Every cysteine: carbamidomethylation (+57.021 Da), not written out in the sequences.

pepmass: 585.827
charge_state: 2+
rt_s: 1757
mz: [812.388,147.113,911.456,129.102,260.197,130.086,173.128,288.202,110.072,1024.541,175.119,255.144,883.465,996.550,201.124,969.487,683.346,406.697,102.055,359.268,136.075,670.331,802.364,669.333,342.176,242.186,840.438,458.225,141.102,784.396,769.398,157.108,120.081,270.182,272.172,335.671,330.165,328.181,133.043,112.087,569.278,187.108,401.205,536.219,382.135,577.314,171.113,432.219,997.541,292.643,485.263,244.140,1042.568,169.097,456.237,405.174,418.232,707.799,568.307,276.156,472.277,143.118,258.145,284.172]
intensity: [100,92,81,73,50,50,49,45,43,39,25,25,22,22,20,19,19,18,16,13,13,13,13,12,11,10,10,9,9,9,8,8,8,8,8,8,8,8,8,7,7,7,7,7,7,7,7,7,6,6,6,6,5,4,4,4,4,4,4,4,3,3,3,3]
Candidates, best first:
1. RSPQDVEVLK | 99%
PTMs: none
Molecular formula: C50H87N15O17
Theoretical neutral mass: 1169.6404 Da
Backbone bonds with an ion: 6 of 9
Protein: A-kinase anchor protein 9 (AKAP9, Q99996)
Observed mass: 1169.639 Da
Order taken from the database: R1-S2, P3-D5
Peak annotations: b(7) at 812.388; y(1) at 147.113; b(8) at 911.456; y(1)-H2O at 129.102; y(2) at 260.197; y(1)-NH3 at 130.086; b(9) at 1024.541; a(8) at 883.465; a(9) at 996.550; b(6) at 683.346; b(7)++ at 406.697; Imm-E at 102.055; y(3) at 359.268; b(6)++ at 342.176; y(2)-H2O at 242.186; a(7) at 784.396; Imm-R-NH3 at 112.087; parent-NH3++ at 577.314; b(5)++ at 292.643; b(2) at 244.140

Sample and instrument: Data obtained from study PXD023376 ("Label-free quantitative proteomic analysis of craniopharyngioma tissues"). The sample was prepared from Homo sapiens. Frozen tumor tissue digested with trypsin; label-free nanoLC-MS/MS on Ultimate 3000 RSLC with EASY-Spray C18 50 cm column coupled to Q Exactive Plus, data-dependent top-15 HCD acquisition. The sample: material: tumor tissue; clinical group: adamantinomatous craniopharyngioma. Protease: trypsin. Instrument: Q Exactive Plus, HCD.